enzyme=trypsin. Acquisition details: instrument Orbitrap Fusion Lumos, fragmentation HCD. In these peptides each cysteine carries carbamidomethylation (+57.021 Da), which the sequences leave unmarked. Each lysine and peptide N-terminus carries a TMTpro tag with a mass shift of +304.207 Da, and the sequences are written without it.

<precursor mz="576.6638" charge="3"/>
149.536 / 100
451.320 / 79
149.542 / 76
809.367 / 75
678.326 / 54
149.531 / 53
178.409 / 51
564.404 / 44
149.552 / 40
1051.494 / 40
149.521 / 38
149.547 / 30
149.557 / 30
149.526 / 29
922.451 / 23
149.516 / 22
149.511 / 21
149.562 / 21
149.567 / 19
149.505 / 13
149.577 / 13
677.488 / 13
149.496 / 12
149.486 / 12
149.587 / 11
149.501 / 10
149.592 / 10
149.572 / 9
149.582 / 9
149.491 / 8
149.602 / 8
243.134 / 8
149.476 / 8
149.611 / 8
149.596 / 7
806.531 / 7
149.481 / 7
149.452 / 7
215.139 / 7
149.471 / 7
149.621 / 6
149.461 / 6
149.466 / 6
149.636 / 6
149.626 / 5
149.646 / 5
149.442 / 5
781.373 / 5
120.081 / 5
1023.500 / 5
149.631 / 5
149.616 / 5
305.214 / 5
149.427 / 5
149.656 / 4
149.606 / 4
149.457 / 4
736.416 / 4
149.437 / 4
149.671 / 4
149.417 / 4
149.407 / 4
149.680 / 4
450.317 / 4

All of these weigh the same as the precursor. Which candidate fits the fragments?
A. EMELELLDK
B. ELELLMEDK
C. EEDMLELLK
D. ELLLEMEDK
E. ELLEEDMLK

The answer is C, EEDMLELLK. The b and y ion matches total 1 for A, 1 for B, 8 for C, 1 for D and 2 for E.

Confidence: 0.99
Peak labels:
451.320 → y1
564.404 → y2
677.488 → y3
806.531 → y4
678.326 → b3
809.367 → b4
922.451 → b5
1051.494 → b6
781.373 → a4
1023.500 → a6
305.214 → tag ion